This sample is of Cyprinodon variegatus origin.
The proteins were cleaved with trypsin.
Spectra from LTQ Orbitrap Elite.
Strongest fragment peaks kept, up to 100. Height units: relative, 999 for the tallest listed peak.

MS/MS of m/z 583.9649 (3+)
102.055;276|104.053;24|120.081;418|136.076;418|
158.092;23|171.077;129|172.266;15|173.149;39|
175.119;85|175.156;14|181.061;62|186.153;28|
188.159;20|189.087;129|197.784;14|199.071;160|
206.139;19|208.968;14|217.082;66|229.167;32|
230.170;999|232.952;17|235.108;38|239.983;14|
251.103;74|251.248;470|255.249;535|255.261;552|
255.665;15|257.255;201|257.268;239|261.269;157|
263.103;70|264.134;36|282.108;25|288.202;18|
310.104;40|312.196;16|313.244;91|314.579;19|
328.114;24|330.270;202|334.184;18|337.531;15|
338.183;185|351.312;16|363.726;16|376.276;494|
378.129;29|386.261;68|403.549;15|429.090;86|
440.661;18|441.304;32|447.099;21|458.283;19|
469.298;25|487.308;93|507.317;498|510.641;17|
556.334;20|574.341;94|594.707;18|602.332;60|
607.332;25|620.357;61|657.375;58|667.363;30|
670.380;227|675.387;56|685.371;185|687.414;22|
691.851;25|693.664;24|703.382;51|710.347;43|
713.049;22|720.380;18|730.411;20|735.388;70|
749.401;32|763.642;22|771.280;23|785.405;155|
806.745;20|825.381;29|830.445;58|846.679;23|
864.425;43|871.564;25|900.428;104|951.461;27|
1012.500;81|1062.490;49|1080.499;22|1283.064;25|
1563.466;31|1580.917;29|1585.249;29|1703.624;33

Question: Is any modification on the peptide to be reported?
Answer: Yes: a TMT 6/10/11-plex tag on K4 and a TMT 6/10/11-plex tag on K10.

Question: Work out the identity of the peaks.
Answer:
a1: 102.055
M immonium: 104.053
F immonium: 120.081
Y immonium: 136.076
a2: 189.087
b2-H2O: 199.071
b2: 217.082
intact tag: 230.170
b3-H2O: 328.114
y1: 376.276
internal FDD: 378.129
y2: 507.317
internal SEK(tmt): 574.341
internal K(tmt)FD: 620.357
y3: 670.380
a4: 675.387
b4-H2O: 685.371
b4: 703.382
internal K(tmt)FDD: 735.388
internal EK(tmt)FD: 749.401
y4: 785.405
y5: 900.428
b7-H2O: 1062.490
b7: 1080.499

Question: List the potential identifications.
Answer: ESEK(tmt)FDDYMK(tmt)
Reliability: 0.99
Could also be: none in contention

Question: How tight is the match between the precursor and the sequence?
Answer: The m/z should be 583.9638 in theory, so the error is +1.8 ppm.

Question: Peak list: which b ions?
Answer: b2, b4 and b7.

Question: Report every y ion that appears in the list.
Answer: y1, y2, y3, y4 and y5.